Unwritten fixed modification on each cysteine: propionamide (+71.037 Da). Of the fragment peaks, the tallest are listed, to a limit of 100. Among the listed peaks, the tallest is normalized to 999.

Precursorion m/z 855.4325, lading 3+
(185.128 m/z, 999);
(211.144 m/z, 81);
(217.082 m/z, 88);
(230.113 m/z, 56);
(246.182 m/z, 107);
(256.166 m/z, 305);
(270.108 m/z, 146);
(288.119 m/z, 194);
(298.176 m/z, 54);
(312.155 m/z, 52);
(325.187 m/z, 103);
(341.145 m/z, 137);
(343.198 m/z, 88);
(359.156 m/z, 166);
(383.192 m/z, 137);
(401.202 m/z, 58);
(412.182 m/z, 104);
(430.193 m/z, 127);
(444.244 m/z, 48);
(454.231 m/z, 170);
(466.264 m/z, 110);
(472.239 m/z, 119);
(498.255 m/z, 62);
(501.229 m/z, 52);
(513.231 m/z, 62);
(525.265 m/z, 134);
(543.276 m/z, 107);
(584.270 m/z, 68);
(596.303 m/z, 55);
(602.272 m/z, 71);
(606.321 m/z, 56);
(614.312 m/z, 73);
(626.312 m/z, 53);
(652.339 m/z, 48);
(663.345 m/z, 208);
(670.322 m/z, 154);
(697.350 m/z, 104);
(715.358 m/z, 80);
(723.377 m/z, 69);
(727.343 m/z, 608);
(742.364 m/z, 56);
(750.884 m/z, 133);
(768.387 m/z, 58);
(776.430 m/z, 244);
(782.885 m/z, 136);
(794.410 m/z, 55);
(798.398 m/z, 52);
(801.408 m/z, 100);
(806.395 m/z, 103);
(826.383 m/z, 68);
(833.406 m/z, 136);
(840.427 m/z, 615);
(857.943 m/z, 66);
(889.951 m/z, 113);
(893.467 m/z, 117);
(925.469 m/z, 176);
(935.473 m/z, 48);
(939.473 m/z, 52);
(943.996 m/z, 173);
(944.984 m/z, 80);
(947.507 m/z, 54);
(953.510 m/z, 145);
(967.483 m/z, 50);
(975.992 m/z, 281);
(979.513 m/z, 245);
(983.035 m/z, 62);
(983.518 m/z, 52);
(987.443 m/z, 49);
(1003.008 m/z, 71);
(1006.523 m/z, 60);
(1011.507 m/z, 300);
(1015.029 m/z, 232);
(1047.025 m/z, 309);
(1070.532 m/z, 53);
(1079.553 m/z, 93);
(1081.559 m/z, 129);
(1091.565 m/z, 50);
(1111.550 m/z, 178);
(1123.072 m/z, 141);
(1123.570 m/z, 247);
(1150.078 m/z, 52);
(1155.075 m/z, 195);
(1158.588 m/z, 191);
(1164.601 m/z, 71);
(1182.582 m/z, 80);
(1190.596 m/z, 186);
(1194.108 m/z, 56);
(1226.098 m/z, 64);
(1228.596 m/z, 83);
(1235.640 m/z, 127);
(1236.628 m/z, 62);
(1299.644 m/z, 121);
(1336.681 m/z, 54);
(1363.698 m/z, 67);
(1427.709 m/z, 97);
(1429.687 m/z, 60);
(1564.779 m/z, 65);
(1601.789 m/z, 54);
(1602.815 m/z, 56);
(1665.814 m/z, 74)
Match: LAASEAATAITHQAM(+15.99)QILGGM(+15.99)GYVK, near certain, 99%
Precursor mass error: -0.7 ppm
Matched intensity: 82%
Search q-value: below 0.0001
From protein: Short-chain specific acyl-CoA dehydrogenase, mitochondrial (ACADS, Q3ZBF6)
Location: 350-374
Organism: Bos taurus
Neutral mass: 2563.276 Da
Matched peaks: 246.182 y2, 466.264 y4, 670.322 y6, 727.343 y7, 840.427 y8, 953.510 y9, 1081.559 y10, 1228.596 y11, 1299.644 y12, 1427.709 y13, 1564.779 y14, 782.885 y14++, 1665.814 y15, 833.406 y15++, 889.951 y16++, 925.469 y17++, 975.992 y18++, 1011.507 y19++, 1047.025 y20++, 1111.550 y21++, 1155.075 y22++, 1190.596 y23++, 1226.098 y24++, 185.128 b2, 256.166 b3, 343.198 b4, 472.239 b5, 543.276 b6, 614.312 b7, 715.358 b8, 1336.681 b14, 742.364 b15++, 806.395 b16++, 606.321 y6-CH4SO, 663.345 y7-CH4SO, 776.430 y8-CH4SO, 1164.601 y11-CH4SO, 1235.640 y12-CH4SO, 1363.698 y13-CH4SO, 750.884 y14-CH4SO++, 801.408 y15-CH4SO++, 893.467 y17-CH4SO++, 943.996 y18-CH4SO++, 979.513 y19-CH4SO++, 1003.008 y19-NH3++, 1015.029 y20-CH4SO++, 1079.553 y21-CH4SO++, 1123.072 y22-CH4SO++, 1158.588 y23-CH4SO++, 1194.108 y24-CH4SO++, 325.187 b4-H2O, 454.231 b5-H2O, 525.265 b6-H2O, 596.303 b7-H2O, 697.350 b8-H2O, 768.387 b9-H2O, 939.473 b19-NH3++, 967.483 b20-H2O++, 444.244 a5, 217.082 internal SE, 230.113 internal AAS, 270.108 internal ASE-H2O, 288.119 internal ASE, 359.156 internal AASE, 1123.570 y22-CH4SO++ isotope

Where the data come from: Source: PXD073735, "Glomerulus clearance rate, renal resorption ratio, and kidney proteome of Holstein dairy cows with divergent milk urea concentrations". organism=Bos taurus. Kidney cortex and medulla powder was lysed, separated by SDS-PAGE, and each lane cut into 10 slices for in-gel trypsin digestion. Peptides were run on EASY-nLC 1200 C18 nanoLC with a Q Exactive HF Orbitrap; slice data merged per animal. Sample conditions: strain: German Holstein; material: kidney cortex and medulla; medium: total mixed ration, 15% crude protein. Proteins were cut into peptides with trypsin. Data acquired on Q Exactive HF.